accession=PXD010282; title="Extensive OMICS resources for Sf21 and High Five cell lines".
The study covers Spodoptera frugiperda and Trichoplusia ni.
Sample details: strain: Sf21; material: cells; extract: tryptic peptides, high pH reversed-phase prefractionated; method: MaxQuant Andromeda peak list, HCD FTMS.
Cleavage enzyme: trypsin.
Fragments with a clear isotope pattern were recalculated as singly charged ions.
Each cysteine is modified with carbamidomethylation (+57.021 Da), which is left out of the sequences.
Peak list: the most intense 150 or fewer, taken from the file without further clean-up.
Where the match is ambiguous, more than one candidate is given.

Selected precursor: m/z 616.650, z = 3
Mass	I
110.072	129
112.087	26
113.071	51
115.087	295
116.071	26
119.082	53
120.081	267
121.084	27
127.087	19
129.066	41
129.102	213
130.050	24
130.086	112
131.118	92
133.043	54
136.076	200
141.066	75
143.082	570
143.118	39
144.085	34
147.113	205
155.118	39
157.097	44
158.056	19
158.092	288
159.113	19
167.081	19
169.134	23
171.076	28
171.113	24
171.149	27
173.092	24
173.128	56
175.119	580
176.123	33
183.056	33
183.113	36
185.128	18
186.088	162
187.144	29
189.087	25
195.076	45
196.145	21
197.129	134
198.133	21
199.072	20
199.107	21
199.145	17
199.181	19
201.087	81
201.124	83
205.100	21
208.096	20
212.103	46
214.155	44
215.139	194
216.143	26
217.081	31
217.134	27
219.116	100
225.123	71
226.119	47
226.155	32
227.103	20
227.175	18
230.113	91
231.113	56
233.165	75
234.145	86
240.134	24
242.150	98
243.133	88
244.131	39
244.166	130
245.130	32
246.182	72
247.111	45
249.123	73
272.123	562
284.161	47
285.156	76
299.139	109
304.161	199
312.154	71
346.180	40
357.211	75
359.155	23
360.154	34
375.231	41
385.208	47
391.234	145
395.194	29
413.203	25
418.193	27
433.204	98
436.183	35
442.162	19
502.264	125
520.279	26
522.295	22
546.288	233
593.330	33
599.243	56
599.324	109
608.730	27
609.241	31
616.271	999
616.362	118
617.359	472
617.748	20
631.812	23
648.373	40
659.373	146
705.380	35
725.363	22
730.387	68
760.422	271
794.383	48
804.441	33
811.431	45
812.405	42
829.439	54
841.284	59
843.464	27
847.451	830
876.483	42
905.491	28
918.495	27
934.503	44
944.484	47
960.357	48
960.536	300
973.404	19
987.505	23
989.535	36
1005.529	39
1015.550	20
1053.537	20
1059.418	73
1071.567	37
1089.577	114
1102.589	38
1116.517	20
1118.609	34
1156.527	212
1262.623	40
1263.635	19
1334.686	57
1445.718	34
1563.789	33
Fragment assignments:
- 147.113: y1 +K
- 391.234: y3 +PF
- 520.279: y4 +E
- 648.373: y5 +K
- 876.483: y7 +DL
- 1005.529: y8 +E
- 1118.609: y9 +L
- 1334.686: y11 +SE
- 1563.789: y13 +TQ
- 186.088: b2 +NA
- 285.156: b3 +V
- 129.102: y1-H2O
- 130.086: y1-NH3
- 502.264: y4-H2O
- 1445.718: y12-NH3
- 158.092: a2
- 120.081: Imm-F
- 121.084: Imm-F iso1
Peptide call: NAVTQSELEDLKEPFK (0.95)
Modified residues: none
Chemical formula: C81H130N20O29
Bond coverage: 10 of 15
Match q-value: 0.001
Order not shown by the fragments: N1-A2, T4-Q5, S6-E7, D10-L11, P14-F15